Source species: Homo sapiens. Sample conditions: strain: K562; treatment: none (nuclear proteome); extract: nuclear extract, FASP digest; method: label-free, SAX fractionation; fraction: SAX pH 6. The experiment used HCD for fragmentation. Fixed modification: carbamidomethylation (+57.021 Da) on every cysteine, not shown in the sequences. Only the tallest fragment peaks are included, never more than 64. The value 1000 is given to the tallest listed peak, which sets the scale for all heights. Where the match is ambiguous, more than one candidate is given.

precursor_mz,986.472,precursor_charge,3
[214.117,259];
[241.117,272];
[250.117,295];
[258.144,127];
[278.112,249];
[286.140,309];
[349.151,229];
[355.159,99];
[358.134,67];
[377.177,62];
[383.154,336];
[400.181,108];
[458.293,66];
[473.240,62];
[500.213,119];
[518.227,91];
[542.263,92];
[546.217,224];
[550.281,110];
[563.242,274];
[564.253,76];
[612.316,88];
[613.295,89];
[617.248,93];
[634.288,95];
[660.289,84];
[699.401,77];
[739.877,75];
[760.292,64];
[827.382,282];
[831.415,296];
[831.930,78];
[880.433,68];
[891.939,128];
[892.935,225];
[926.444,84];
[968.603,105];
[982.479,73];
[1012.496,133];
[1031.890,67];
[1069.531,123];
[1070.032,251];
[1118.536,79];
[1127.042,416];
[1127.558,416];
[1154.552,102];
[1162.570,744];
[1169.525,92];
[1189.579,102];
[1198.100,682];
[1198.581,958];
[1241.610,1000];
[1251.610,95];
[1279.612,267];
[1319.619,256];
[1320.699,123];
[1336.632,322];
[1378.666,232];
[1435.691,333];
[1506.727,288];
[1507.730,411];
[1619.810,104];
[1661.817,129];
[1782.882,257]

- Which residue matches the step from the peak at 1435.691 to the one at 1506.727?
  For a gap of 71.036, the match is alanine (A), with residue mass 71.037.

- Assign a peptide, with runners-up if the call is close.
  1. N(+0.98)AVNYAADNQIYIAGHPAFVNYSTSQK: 0.98

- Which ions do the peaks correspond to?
  214.117 (internal VN) | 250.117 (internal NY-CO) | 258.144 (a3) | 278.112 (internal NY) | 286.140 (b3) | 349.151 (internal NYA) | 358.134 (internal DNQ) | 377.177 (internal VNY) | 383.154 (b4-NH3) | 400.181 (b4) | 546.217 (b5-NH3) | 550.281 (y5) | 563.242 (b5) | 617.248 (b6-NH3) | 827.382 (y7) | 891.939 (y16²⁺) | 926.444 (y8) | 1069.531 (y19²⁺) | 1070.032 (y19²⁺ 13C) | 1118.536 (y20-NH3²⁺) | 1127.042 (y20²⁺) | 1162.570 (y21²⁺) | 1241.610 (y11) | 1279.612 (y23²⁺) | 1336.632 (y24²⁺) | 1378.666 (y12) | 1435.691 (y13) | 1506.727 (y14) | 1507.730 (y14 13C) | 1619.810 (y15) | 1782.882 (y16)

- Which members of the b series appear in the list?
  b3, b4 and b5.